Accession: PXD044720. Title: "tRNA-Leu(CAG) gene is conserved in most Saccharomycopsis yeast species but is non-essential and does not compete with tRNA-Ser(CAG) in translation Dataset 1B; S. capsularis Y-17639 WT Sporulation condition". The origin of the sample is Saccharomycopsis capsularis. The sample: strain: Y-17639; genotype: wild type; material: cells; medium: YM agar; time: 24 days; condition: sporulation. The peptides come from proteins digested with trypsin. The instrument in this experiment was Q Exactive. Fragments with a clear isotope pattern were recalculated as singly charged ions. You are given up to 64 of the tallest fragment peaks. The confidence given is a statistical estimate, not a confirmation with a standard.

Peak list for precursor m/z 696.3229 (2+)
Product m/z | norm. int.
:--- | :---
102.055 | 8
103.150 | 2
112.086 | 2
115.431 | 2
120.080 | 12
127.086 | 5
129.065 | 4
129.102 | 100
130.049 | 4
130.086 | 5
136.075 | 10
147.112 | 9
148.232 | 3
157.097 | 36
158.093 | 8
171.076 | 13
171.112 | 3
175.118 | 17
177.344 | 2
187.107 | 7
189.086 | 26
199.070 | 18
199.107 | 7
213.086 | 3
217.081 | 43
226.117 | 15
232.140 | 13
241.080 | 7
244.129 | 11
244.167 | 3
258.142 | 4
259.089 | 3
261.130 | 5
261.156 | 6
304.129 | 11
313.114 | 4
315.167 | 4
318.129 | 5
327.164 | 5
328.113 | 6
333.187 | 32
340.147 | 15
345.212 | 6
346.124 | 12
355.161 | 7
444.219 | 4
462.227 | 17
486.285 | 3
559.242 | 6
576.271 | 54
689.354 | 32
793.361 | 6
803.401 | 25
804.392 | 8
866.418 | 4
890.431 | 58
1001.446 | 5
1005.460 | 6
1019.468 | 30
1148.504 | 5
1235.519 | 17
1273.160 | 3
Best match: GVSEESNLNETGR (0.99)
Chemical formula: C54H90N18O25
Calculated mass: 1390.6325 Da
Mass error: -0.9 ppm
Bonds covered: 11 of 12
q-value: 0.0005
Order taken from the database: G1-V2
Peaks accounted for: 175.12 = y1; 232.14 = y2; 333.19 = y3; 462.23 = y4; 576.27 = y5; 689.35 = y6; 803.40 = y7; 890.43 = y8; 1019.47 = y9; 1148.50 = y10; 157.10 = b2; 244.13 = b3; 158.09 = y1-NH3; 444.22 = y4-H2O; 559.24 = y5-NH3; 226.12 = b3-H2O; 355.16 = b4-H2O; 129.10 = a2; 187.11 = int VS; 189.09 = int SE-CO; 199.07 = int SE-H2O; 217.08 = int SE; 241.08 = int EE-H2O; 259.09 = int EE; 315.17 = int SNL; 328.11 = int SEE-H2O; 346.12 = int SEE; 102.06 = immonium E; 112.09 = immonium R-NH3